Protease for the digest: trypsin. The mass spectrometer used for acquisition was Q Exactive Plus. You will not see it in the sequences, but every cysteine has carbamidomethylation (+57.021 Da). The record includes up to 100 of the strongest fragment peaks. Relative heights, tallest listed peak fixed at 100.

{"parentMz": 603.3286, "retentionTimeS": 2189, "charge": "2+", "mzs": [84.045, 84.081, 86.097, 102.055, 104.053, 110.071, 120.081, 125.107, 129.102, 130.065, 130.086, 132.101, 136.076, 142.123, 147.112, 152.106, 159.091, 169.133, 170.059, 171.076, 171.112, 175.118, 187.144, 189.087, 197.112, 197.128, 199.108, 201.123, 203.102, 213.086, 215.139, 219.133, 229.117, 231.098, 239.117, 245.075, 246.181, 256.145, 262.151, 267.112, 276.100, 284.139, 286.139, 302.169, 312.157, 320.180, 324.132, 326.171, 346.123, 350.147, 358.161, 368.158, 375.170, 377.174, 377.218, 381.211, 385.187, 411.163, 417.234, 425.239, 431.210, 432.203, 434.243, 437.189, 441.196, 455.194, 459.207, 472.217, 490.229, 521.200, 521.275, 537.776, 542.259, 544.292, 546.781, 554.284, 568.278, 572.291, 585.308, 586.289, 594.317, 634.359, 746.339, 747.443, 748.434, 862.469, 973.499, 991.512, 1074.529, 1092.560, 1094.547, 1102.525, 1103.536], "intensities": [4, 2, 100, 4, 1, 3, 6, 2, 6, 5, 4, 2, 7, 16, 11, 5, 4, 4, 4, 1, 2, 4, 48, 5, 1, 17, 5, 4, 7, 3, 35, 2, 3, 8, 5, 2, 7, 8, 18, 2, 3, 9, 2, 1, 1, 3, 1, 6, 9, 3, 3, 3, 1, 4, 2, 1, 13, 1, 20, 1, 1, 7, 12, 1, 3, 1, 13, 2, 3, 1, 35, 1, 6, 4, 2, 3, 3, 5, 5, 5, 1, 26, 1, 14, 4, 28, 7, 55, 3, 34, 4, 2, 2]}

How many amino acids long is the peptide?
11 amino acid residues.

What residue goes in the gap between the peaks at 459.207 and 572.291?
The peaks are 113.084 apart, matching leucine or isoleucine (L/I) with residue mass 113.084.

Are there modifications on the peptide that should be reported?
No reportable modification.

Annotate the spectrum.
m/z 147.11: y1
m/z 246.18: y2
m/z 377.22: y3
m/z 434.24: y4
m/z 521.28: y5
m/z 634.36: y6
m/z 747.44: y7
m/z 862.47: y8
m/z 991.51: y9
m/z 1092.56: y10
m/z 546.78: y10²⁺
m/z 215.14: b2
m/z 459.21: b4
m/z 572.29: b5
m/z 129.10: y1-H2O
m/z 130.09: y1-NH3
m/z 973.50: y9-H2O
m/z 537.78: y10-H2O²⁺
m/z 197.13: b2-H2O
m/z 326.17: b3-H2O
m/z 441.20: b4-H2O
m/z 554.28: b5-H2O
m/z 187.14: a2
m/z 431.21: a4
m/z 594.32: prec-H2O²⁺
m/z 201.12: internal-IS
m/z 203.10: internal-TE-CO
m/z 213.09: internal-TE-H2O
m/z 229.12: internal-DL
m/z 231.10: internal-TE
m/z 245.08: internal-ED
m/z 276.10: internal-SGM
m/z 346.12: internal-TED
m/z 358.16: internal-EDL
m/z 375.17: internal-SGMV
m/z 84.05: E-H2O immonium
m/z 84.08: K-NH3 immonium
m/z 86.10: L/I immonium
m/z 102.06: E immonium
m/z 104.05: M immonium

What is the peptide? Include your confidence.
ITEDLISGMVK - high, 99%

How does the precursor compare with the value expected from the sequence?
The deviation from the calculated m/z of 603.3259 is +4.4 ppm.